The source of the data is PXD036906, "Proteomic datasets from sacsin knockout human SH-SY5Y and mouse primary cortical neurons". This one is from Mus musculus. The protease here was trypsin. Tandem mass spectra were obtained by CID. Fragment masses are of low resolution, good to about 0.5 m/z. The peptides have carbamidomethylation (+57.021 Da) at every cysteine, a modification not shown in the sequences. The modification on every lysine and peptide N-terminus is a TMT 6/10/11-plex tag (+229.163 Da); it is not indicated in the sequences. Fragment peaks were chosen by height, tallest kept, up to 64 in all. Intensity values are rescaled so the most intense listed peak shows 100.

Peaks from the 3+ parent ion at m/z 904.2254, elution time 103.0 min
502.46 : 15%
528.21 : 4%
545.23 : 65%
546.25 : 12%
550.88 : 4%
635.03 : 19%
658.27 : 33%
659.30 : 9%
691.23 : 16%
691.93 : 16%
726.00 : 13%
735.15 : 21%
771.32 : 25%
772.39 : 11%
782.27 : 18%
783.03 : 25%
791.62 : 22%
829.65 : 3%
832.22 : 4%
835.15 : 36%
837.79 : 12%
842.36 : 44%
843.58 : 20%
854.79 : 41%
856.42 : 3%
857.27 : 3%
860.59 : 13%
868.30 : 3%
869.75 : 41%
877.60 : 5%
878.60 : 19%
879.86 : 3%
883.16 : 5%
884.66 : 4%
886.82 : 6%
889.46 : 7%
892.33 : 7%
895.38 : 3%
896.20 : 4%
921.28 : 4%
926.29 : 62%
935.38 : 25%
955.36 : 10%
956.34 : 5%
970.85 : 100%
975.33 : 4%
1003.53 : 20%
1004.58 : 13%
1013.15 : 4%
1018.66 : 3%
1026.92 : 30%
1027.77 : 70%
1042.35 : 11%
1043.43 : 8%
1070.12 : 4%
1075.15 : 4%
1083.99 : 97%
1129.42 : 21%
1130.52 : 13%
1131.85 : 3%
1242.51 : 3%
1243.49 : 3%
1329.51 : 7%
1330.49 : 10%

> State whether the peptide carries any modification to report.
No modifications to list.

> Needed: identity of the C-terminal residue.
That is arginine (R).

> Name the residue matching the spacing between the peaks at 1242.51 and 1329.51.
Gap 87.00: serine (S), residue mass 87.03.

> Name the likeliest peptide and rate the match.
KIGVFPPAISISSIALLPSSVR
Match probability: 99%

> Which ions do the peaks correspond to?
502.46 b5²⁺
528.21 y5-NH3
545.23 y5
546.25 y5 M+1
550.88 b6²⁺
635.03 b8²⁺
658.27 y6
659.30 y6 M+1
691.23 b9²⁺
735.15 b10²⁺
771.32 y7
772.39 y7 M+1
791.62 b11²⁺
835.15 b12²⁺
842.36 y8
854.79 y17²⁺
856.42 b4
878.60 b13²⁺
935.38 b14²⁺
955.36 y9
956.34 y9 M+1
970.85 b15²⁺
1003.53 b5
1004.58 b5 M+1
1026.92 b16²⁺
1083.99 b17²⁺
1129.42 y11
1130.52 y11 M+1
1242.51 y12
1329.51 y13

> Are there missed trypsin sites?
The sequence shows 1: after K1.

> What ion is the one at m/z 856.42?
m/z 856.42: b4, the first 4 residues (KIGV), charge 1+.